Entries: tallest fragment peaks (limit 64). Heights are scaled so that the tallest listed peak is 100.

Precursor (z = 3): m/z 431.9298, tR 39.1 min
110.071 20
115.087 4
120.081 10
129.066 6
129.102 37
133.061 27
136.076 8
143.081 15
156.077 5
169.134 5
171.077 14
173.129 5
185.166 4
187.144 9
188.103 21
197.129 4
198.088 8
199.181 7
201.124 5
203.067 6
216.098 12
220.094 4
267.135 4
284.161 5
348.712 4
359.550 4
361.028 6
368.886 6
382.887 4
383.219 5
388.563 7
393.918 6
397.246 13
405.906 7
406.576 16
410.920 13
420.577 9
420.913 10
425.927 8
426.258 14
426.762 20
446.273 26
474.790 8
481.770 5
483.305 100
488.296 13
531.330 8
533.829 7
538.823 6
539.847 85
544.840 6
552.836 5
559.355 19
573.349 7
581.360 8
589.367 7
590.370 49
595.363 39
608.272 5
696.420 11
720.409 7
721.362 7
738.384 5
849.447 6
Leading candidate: NTILRHLGRTL
Match probability: 99%
Theoretical neutral mass: 1292.7677 Da
Precursor mass error: -0.1 ppm
Bonds covered: 7 of 10
Protein match: Glutathione S-transferase P (GSTP1, P09211)
Location: 67-77
Taxon: Homo sapiens
Observed mass: 1292.768 Da
Order taken from the database: G8-L11
Peak identities:
110.071: Imm-H
188.103: a2
198.088: b2-H2O
216.098: b2
348.712: y6^2+
393.918: y10^3+
425.927: parent-H2O^3+
426.258: parent-NH3^3+
426.762: y7^2+
446.273: y4
474.790: y8-NH3^2+
483.305: y8^2+
539.847: y9^2+
559.355: y5
581.360: y10-H2O^2+
590.370: y10^2+
696.420: y6

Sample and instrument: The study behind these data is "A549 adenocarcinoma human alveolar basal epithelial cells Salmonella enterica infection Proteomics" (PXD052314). Species in the dataset: Escherichia coli and Homo sapiens. Digestion protocol: none (no protease). Instrument used: Orbitrap Exploris 480. Fragmentation used: HCD.